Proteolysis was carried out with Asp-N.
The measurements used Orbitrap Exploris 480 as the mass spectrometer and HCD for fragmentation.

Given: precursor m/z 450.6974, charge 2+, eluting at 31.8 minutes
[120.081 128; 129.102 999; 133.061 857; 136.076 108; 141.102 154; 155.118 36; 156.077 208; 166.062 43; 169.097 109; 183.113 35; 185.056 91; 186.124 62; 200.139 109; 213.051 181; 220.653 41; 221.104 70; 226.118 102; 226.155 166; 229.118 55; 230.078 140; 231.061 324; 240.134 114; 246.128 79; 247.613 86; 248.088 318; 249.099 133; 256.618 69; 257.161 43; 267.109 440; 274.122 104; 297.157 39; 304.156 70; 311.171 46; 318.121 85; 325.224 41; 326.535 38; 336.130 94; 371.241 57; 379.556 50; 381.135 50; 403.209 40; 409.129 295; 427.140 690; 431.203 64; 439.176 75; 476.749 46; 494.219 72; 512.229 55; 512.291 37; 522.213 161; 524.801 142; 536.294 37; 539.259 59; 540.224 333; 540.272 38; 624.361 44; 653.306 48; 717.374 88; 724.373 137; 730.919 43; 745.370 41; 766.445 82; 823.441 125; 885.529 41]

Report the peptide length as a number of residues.
7 residues in total.

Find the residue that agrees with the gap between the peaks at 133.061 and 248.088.
The interval measures 115.027 and matches aspartate (D), residue mass 115.027.

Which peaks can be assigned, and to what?
133.061 y1, 248.088 y2, 267.109 b2, 427.140 b3, 540.224 b4, 653.306 b5, 230.078 y2-H2O, 231.061 y2-NH3, 249.099 b2-H2O, 409.129 b3-H2O, 522.213 b4-H2O, 512.229 a4, 229.118 ID internal, 246.128 C[Carbamidomethyl]L-CO internal, 274.122 C[Carbamidomethyl]L internal

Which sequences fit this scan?
EHC[Carbamidomethyl]LIDN (very strong, 99%)

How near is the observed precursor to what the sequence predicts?
The calculated m/z comes out at 450.6976, for an error of -0.5 ppm.

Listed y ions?
y1 and y2.

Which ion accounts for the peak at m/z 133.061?
m/z 133.061 represents y1, namely the last residue (N), charge 1+.